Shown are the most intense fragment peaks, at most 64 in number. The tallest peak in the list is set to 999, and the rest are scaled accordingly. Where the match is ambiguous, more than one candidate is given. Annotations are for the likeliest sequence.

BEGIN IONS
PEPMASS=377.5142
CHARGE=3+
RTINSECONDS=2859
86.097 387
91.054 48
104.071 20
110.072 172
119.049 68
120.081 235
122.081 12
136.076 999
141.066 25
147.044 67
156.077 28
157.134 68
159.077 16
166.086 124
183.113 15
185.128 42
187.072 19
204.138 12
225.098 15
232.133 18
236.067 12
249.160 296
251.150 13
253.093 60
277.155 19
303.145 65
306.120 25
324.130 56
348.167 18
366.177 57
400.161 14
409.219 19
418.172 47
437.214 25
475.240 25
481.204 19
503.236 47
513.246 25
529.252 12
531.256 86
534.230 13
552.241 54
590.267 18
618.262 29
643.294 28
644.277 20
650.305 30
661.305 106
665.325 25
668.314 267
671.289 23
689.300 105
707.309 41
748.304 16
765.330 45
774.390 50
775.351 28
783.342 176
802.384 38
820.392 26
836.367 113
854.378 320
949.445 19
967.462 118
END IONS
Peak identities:
ion	m/z
y1 +F	166.086
y2 +H	303.145
y3 +D	418.172
y4 +L	531.256
y5 +H	668.314
y6 +D	783.342
y7 +A	854.378
y8 +I	967.462
b2 +YI	277.155
y3-H2O	400.161
y4-H2O	513.246
y5-H2O	650.305
y6-H2O	765.330
y7-H2O	836.367
y8-H2O	949.445
a2	249.160
int. IA-CO	157.134
int. AD-CO	159.077
int. IA	185.128
int. AD	187.072
int. DH-CO	225.098
int. HL	251.150
int. DH	253.093
int. ADH	324.130
int. DHL	366.177
int. IADH	437.214
int. DHLD	481.204
int. HLDH	503.236
imm L/I	86.097
imm H	110.072
imm F	120.081
imm Y	136.076
Possible identities: {"YIADHLDHF": "99%"}
PTMs: none; Chemical formula: C53H71N13O15; Theoretical neutral mass: 1129.5193 Da; Matched intensity: 79%; From protein: OTU domain-containing protein 1 (OTUD1, Q5VV17); Protein positions: 346-354; Taxon: Homo sapiens; Precursor neutral mass: 1129.521 Da; Order taken from the database: none

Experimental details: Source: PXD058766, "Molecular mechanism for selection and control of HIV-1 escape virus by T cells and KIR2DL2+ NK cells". The study's record names Homo sapiens and Human immunodeficiency virus 1. Sample conditions: strain: CD4.221-C*12:02; material: B lymphoblastoid cells; treatment: HIV-1 NL4-3 PolV472A infection; genotype: virus Pol V472A mutant; time: 3 days post infection; extract: HLA class I peptides (W6/32 immunoprecipitation); fraction: even fraction pool. No enzymatic digestion preceded the measurement of these peptides. Instrument for these spectra: Q Exactive HF.